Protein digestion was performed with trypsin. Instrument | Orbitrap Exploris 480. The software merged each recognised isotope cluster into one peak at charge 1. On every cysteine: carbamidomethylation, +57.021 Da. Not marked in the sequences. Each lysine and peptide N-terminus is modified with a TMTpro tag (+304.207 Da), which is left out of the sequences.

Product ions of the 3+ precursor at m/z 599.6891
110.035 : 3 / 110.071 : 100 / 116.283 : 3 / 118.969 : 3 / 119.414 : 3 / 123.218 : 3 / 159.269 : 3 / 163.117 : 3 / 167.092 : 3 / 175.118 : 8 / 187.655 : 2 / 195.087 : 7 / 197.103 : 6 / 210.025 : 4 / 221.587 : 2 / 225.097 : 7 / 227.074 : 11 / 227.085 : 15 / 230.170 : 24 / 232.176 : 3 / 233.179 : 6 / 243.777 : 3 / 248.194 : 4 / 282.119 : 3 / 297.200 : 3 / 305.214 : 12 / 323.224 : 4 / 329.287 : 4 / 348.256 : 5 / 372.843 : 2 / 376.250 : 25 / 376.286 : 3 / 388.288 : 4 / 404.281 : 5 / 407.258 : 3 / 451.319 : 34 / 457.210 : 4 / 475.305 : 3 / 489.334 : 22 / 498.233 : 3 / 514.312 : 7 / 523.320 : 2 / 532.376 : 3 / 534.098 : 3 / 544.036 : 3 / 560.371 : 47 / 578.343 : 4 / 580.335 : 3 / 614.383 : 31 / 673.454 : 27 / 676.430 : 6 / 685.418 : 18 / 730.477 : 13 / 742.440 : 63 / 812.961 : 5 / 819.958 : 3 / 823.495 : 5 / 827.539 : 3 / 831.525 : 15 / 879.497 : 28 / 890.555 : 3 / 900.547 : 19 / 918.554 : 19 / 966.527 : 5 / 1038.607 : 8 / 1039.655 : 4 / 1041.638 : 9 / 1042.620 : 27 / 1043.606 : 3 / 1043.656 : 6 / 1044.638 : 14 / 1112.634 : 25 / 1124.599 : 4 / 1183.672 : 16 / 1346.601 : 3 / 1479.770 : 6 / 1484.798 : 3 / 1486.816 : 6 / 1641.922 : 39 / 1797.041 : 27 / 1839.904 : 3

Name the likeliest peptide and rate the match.
AIAIGTSHGAYK, firm, 99%

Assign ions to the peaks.
110.071 = Imm-H, 167.092 = int(HG-CO), 195.087 = int(HG), 197.103 = int(SH-CO), 225.097 = int(SH), 282.119 = int(SHG), 305.214 = whole tag, 348.256 = a1, 376.250 = b1, 451.319 = y1, 489.334 = b2, 532.376 = a3, 560.371 = b3, 614.383 = y2, 673.454 = b4, 685.418 = y3, 730.477 = b5, 742.440 = y4, 831.525 = b6, 879.497 = y5, 890.555 = a7, 900.547 = b7-H2O, 918.554 = b7, 966.527 = y6, 1112.634 = b9, 1124.599 = y8, 1183.672 = b10, 1797.041 = parent

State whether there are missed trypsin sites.
No.

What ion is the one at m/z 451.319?
The peak at m/z 451.319 is assigned to y1, which represents the last residue (K), charge 1+.

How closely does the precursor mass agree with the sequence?
The m/z calculates to 599.6887, so the error is +0.7 ppm.

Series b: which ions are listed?
b1, b2, b3, b4, b5, b6, b7, b9 and b10.